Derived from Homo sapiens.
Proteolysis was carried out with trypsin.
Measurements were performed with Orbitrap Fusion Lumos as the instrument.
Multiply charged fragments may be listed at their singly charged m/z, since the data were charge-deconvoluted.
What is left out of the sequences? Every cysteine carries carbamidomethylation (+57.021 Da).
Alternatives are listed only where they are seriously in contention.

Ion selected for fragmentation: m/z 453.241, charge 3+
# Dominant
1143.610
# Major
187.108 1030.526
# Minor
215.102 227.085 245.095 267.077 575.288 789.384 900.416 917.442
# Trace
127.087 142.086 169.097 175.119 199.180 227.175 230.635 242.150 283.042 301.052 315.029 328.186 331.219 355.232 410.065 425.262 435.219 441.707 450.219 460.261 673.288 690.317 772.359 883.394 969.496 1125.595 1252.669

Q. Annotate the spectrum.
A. 175.119 [y1], 187.108 [a2], 199.180 [int LL-CO], 215.102 [b2], 227.175 [int LL], 230.635 [y3++], 242.150 [int LQ], 328.186 [b3], 331.219 [y2], 355.232 [int LLQ], 450.219 [y7-H2O++], 460.261 [y3], 575.288 [y4], 673.288 [y5-NH3], 690.317 [y5], 772.359 [y6-NH3], 789.384 [y6], 900.416 [y7-NH3], 917.442 [y7], 1030.526 [y8], 1125.595 [y9-H2O], 1143.610 [y9]

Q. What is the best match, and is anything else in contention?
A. DVLLQVDDERR
Match probability: 0.99

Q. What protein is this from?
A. Myosin-9 (MYH9, P35579), residues 1846 to 1856.